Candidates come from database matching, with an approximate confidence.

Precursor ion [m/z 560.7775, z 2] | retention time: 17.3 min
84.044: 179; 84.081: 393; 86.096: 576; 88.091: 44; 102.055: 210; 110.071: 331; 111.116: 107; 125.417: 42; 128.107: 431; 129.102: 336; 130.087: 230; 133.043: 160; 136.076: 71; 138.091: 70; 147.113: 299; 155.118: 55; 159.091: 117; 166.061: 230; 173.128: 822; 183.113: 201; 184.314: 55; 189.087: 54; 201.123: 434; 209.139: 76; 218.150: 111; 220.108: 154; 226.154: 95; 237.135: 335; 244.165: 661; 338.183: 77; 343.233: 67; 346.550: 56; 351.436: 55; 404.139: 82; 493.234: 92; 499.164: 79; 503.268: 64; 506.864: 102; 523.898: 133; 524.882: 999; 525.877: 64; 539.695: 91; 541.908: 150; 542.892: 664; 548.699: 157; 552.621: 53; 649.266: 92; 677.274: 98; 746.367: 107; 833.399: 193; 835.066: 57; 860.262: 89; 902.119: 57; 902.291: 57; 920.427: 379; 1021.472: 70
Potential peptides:
#1 VTSSGWC[+57.0215]VPK (0.99)
PTMs: carbamidomethylation on C7
Molecular formula: C49H77N13O15S
Explained intensity: 43%
Bond coverage: 8 of 9
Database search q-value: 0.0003
Observed mass: 1119.540 Da
Order taken from the database: G5-W6
Assigned peaks:
m/z 84.081: imm. K-NH3
m/z 129.102: y1-H2O
m/z 130.087: y1-NH3
m/z 133.043: imm. C(cam)
m/z 147.113: y1
m/z 159.091: imm. W
m/z 173.128: a2
m/z 183.113: b2-H2O
m/z 201.123: b2
m/z 226.154: y2-H2O
m/z 244.165: y2
m/z 343.233: y3
m/z 404.139: internal GWC[+57.0215]
m/z 503.268: y4
m/z 746.367: y6
m/z 833.399: y7
m/z 920.427: y8
m/z 1021.472: y9

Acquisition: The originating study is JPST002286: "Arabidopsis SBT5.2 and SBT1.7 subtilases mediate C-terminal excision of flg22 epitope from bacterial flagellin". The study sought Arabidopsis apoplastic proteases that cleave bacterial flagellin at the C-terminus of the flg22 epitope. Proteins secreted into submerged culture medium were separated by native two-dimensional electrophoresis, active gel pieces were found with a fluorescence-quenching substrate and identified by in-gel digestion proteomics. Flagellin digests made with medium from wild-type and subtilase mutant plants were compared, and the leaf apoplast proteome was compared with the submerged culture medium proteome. Conditions of this sample: organism: Arabidopsis thaliana; strain: Columbia; material: native 2D gel piece of submerged culture medium; genotype: wild type; medium: B5 liquid medium with 1% sucrose; extract: in-gel Lys-C/trypsin digest. Protease: trypsin. Tandem mass spectra were obtained on Q Exactive by means of HCD fragmentation.